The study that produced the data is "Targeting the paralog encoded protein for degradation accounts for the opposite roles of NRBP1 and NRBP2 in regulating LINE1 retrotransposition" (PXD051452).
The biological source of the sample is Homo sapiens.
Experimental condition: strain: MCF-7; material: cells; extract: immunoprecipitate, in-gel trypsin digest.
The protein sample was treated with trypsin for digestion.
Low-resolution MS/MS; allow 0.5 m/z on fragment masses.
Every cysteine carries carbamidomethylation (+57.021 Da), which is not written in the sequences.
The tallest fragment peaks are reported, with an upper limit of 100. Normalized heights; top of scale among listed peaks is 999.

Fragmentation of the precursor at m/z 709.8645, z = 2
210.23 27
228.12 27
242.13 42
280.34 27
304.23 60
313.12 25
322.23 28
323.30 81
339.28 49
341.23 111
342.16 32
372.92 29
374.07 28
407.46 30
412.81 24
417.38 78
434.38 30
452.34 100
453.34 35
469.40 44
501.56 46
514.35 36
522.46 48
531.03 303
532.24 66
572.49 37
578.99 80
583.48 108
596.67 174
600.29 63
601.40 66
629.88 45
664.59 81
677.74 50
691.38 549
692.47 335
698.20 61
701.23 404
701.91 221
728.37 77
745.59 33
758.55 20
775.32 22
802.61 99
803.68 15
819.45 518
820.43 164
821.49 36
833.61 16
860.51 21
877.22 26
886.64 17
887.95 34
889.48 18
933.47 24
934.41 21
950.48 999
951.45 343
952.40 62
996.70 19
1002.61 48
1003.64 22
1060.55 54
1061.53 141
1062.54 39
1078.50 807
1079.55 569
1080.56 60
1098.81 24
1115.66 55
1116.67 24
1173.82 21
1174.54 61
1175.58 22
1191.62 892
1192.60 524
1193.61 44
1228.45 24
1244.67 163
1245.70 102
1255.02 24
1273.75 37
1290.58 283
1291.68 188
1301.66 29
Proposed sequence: KVIQMQCNLER [confident, 99%]
Modified residues: only the fixed ones
Formula: C58H103N19O18S2
Share of listed intensity explained: 79%
Stretches of unproven order: C7-N8
Marked peaks: 210.23 b(2)-H2O+, 228.12 b(2)+, 304.23 y(2)+, 323.30 b(3)-H2O+, 341.23 b(3)+, 417.38 y(3)+, 452.34 b(4)-NH3+, 453.34 b(4)-NH3+ 13C, 469.40 b(4)+, 514.35 y(4)-NH3+, 531.03 y(8)-H2O++, 583.48 b(5)-NH3+, 596.67 y(9)++, 691.38 y(5)+, 701.23 parent-H2O++, 728.37 b(6)+, 819.45 y(6)+, 820.43 y(6)+ 13C, 860.51 a(7)+, 933.47 y(7)-NH3+, 950.48 y(7)+, 951.45 y(7)+ 13C, 1002.61 b(8)+, 1003.64 b(8)+ 13C, 1060.55 y(8)-H2O+, 1061.53 y(8)-NH3+, 1062.54 y(8)-NH3+ 13C, 1078.50 y(8)+, 1079.55 y(8)+ 13C, 1115.66 b(9)+, 1116.67 b(9)+ 13C, 1174.54 y(9)-NH3+, 1175.58 y(9)-NH3+ 13C, 1191.62 y(9)+, 1192.60 y(9)+ 13C, 1244.67 b(10)+, 1245.70 b(10)+ 13C, 1273.75 y(10)-NH3+, 1290.58 y(10)+, 1291.68 y(10)+ 13C